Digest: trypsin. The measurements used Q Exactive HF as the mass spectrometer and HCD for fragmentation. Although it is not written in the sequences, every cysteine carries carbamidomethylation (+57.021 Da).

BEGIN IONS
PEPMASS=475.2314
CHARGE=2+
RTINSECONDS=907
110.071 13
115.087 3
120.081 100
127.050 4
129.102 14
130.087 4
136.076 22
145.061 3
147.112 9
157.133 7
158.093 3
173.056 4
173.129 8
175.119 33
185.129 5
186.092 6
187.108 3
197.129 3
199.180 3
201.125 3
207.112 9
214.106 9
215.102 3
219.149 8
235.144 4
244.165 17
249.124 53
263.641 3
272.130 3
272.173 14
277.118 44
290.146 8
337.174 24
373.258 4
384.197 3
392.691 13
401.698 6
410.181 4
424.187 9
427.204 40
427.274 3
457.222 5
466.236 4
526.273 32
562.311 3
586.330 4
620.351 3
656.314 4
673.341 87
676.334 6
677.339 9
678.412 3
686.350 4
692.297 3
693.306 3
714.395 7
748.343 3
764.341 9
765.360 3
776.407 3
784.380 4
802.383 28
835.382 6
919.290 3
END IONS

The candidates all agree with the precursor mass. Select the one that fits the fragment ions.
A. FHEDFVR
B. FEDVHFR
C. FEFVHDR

It is C, FEFVHDR. The b and y ion matches total 3 for A, 6 for B and 11 for C.

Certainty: 99%
Ion assignments:
110.071 → immonium H
120.081 → immonium F
158.093 → y1-NH3
175.119 → y1
249.124 → a2
263.641 → y4^2
277.118 → b2
290.146 → y2
337.174 → y5^2
392.691 → y6-H2O^2
401.698 → y6^2
410.181 → y3-NH3
424.187 → b3
427.204 → y3
526.273 → y4
656.314 → y5-NH3
673.341 → y5
784.380 → y6-H2O
802.383 → y6